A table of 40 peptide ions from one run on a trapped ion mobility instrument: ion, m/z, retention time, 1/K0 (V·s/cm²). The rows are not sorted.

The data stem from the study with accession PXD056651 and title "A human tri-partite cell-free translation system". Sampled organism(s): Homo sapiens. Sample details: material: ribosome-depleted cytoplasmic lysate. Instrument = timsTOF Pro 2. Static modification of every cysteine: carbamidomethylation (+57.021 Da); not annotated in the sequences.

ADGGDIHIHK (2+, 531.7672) RT 11.6 min; 1/K0 = 0.808
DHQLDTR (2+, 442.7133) RT 9.2 min; 1/K0 = 0.773
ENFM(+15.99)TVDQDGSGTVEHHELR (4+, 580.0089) RT 36.9 min; 1/K0 = 0.844
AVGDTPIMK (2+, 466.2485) RT 34.2 min; 1/K0 = 0.796
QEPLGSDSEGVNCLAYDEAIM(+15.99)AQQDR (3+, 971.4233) RT 75.0 min; 1/K0 = 1.095
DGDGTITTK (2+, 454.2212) RT 12.3 min; 1/K0 = 0.776
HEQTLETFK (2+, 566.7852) RT 24.5 min; 1/K0 = 0.855
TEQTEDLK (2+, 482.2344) RT 12.0 min; 1/K0 = 0.796
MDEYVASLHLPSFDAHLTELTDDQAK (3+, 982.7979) RT 93.7 min; 1/K0 = 1.077
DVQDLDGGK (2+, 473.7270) RT 20.2 min; 1/K0 = 0.802
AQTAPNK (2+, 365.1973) RT 5.2 min; 1/K0 = 0.706
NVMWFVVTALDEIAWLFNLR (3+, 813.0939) RT 108.8 min; 1/K0 = 1.028
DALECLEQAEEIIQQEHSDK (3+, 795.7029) RT 95.9 min; 1/K0 = 1.011
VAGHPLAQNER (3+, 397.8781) RT 10.9 min; 1/K0 = 0.741
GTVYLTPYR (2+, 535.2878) RT 49.6 min; 1/K0 = 0.865
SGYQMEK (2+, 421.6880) RT 13.3 min; 1/K0 = 0.754
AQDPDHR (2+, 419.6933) RT 1.3 min; 1/K0 = 0.732
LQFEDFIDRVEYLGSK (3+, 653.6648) RT 101.6 min; 1/K0 = 0.824
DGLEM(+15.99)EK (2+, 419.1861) RT 12.5 min; 1/K0 = 0.749
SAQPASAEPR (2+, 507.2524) RT 10.8 min; 1/K0 = 0.800
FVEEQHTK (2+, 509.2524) RT 9.5 min; 1/K0 = 0.837
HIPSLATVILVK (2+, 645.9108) RT 80.1 min; 1/K0 = 0.955
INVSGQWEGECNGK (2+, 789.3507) RT 41.8 min; 1/K0 = 0.992
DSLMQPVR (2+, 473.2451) RT 39.3 min; 1/K0 = 0.797
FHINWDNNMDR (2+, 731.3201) RT 56.2 min; 1/K0 = 0.995
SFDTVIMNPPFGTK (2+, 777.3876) RT 86.5 min; 1/K0 = 1.007
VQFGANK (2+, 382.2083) RT 17.3 min; 1/K0 = 0.712
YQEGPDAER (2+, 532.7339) RT 12.8 min; 1/K0 = 0.830
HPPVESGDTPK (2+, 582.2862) RT 11.5 min; 1/K0 = 0.911
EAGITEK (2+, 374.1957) RT 10.7 min; 1/K0 = 0.720
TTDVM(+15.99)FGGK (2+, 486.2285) RT 25.6 min; 1/K0 = 0.787
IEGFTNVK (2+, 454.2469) RT 36.8 min; 1/K0 = 0.796
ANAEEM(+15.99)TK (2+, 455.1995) RT 4.9 min; 1/K0 = 0.754
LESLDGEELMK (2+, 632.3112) RT 59.7 min; 1/K0 = 0.952
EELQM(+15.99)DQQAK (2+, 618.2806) RT 12.0 min; 1/K0 = 0.893
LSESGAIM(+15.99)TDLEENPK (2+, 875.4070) RT 50.6 min; 1/K0 = 1.096
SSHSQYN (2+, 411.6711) RT 3.0 min; 1/K0 = 0.751
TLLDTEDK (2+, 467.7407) RT 29.7 min; 1/K0 = 0.802
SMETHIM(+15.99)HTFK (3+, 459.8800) RT 22.9 min; 1/K0 = 0.747
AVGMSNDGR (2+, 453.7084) RT 11.9 min; 1/K0 = 0.766